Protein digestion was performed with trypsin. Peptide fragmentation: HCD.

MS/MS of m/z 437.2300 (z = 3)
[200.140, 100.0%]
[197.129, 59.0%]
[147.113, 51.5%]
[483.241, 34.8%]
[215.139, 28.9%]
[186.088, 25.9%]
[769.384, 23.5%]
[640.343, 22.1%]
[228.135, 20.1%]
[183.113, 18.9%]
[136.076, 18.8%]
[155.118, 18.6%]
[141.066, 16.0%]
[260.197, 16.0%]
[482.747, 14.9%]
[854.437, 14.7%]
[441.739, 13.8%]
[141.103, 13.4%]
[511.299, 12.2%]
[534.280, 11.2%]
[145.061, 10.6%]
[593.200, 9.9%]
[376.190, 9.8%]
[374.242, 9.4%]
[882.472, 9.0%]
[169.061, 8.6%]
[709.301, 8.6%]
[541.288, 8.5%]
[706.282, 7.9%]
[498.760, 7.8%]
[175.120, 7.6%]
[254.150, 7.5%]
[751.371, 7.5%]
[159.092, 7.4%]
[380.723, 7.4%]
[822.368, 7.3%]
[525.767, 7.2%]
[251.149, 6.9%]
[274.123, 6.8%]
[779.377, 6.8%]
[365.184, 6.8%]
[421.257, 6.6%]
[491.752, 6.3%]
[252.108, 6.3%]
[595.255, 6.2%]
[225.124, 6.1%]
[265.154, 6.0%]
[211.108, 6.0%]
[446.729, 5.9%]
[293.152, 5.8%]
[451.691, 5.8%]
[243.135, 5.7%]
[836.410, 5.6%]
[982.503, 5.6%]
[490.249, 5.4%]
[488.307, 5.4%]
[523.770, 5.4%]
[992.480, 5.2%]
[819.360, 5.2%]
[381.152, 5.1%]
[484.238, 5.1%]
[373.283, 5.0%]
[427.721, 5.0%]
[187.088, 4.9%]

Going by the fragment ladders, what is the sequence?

The 3+ precursor ion, m/z 437.2300, has neutral mass 1308.668 Da.

y ladder as read from the C-terminus, with water plus a proton (19.018) as the base:
y1 147.113: +128.095 = K
y2 260.197: +113.084 = L/I
y3 374.242: +114.045 = N
y4 511.299: +137.057 = H
y5 640.343: +129.044 = E
y6 769.384: +129.041 = E
y7 882.472: +113.088 = L/I
The whole peptide (MH+) lies 427.20 above the last y ion, matching an unread stretch

Together the steps give [427.20 Da]LEEHNLK, with each open stretch written as its mass. Any L could be I.

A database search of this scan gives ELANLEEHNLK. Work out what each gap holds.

427.20 = ELAN (calculated 427.207)
Total: 1308.667 Da calculated, 1308.668 Da from the precursor.

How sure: secure
What each peak is: 147.113 is y1+ | 215.139 is a2+ | 225.124 is b2-H2O+ | 243.135 is b2+ | 260.197 is y2+ | 374.242 is y3+ | 376.190 is y6-H2O++ | 381.152 is int(EHN) | 441.739 is y7++ | 490.249 is y8-NH3++ | 498.760 is y8++ | 511.299 is y4+ | 525.767 is y9-NH3++ | 534.280 is y9++ | 640.343 is y5+ | 751.371 is y6-H2O+ | 769.384 is y6+ | 882.472 is y7+
Probable second peptide in the scan: NIVQDNHDIIK [z=3] - 228.135 is b2+ | 373.283 is y3+ | 488.307 is y4+ | 854.437 is y7+ | 982.503 is y8+